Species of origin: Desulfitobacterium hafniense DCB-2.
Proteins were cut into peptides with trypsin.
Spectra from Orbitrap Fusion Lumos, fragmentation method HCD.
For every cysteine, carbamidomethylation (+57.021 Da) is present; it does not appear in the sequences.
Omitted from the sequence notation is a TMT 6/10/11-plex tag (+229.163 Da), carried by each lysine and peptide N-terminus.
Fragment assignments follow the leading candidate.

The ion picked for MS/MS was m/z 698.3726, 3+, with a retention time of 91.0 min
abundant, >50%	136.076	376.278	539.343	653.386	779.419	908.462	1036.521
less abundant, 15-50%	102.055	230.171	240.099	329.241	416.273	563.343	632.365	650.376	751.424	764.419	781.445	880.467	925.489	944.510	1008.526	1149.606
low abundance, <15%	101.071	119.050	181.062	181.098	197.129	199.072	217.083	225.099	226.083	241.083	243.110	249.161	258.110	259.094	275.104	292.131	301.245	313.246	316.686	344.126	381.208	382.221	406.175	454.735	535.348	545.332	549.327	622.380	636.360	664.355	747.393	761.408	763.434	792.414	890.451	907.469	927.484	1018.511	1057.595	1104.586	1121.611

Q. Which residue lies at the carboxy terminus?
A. That is lysine (K).

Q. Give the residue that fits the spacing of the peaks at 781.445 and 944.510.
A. Taking the difference yields 163.065, in agreement with tyrosine (Y), residue mass 163.063.

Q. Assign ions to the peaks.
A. 376.278: y1 | 539.343: y2 | 653.386: y3 | 781.445: y4 | 944.510: y5 | 1057.595: y6 | 329.241: b1 | 416.273: b2 | 563.343: b3 | 650.376: b4 | 779.419: b5 | 908.462: b6 | 1036.521: b7 | 1149.606: b8 | 636.360: y3-NH3 | 763.434: y4-H2O | 764.419: y4-NH3 | 927.484: y5-NH3 | 545.332: b3-H2O | 632.365: b4-H2O | 761.408: b5-H2O | 890.451: b6-H2O | 1018.511: b7-H2O | 301.245: a1 | 535.348: a3 | 622.380: a4 | 751.424: a5 | 880.467: a6 | 1008.526: a7 | 1121.611: a8 | 199.072: internal SE-H2O | 217.083: internal SE | 240.099: internal EQ-H2O | 241.083: internal EE-H2O | 243.110: internal QN | 258.110: internal EQ | 259.094: internal EE | 292.131: internal YQ | 406.175: internal YQN | 101.071: immonium Q | 102.055: immonium E | 136.076: immonium Y | 230.171: tag ion

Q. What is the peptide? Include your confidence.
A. {"VSFSEEQLYQNYK": "very strong"}

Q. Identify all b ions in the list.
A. b1, b2, b3, b4, b5, b6, b7 and b8.